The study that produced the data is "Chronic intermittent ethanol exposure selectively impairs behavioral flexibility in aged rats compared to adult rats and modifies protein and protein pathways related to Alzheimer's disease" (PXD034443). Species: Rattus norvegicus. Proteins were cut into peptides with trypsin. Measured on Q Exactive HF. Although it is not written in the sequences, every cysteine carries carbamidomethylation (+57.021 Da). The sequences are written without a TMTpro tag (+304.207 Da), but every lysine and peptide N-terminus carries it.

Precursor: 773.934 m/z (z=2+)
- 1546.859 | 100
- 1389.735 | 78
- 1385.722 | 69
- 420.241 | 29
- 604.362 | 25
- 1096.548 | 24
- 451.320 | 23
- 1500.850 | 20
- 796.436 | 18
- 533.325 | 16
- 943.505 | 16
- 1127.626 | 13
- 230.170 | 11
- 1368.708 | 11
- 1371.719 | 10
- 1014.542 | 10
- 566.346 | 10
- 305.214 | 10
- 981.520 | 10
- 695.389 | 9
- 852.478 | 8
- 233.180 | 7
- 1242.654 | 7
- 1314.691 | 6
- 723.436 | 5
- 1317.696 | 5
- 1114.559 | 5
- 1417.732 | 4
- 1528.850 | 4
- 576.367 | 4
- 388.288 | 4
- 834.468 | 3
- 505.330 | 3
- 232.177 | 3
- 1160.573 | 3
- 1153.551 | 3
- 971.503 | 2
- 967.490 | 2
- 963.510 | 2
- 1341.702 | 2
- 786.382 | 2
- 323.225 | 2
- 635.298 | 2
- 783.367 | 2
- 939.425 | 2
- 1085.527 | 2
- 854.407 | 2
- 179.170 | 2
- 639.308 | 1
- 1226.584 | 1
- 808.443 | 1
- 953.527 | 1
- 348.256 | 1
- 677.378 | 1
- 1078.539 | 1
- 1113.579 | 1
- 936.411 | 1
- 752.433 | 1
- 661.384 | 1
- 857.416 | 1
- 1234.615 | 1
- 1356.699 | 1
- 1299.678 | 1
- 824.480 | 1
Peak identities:
305.214	whole tag
420.241	b1
451.320	y1
505.330	a2
533.325	b2
566.346	y2
576.367	a3
604.362	b3
677.378	y3-H2O
695.389	y3
796.436	y4
824.480	a5
834.468	b5-H2O
852.478	b5
943.505	y5
953.527	a6
963.510	b6-H2O
981.520	b6
1014.542	y6
1078.539	b7-H2O
1096.548	b7
1127.626	y7
1546.859	precursor
Match: DLAFTEDK
ID confidence: 99%
PTMs: only the fixed ones
Formula: C57[13C]14H113N11[15N]4O22
Calculated monoisotopic mass: 1545.8536 Da
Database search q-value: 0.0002
Protein match: Protein bassoon (Bsn, O88778)
Position in protein: 1273-1280
Species: Rattus norvegicus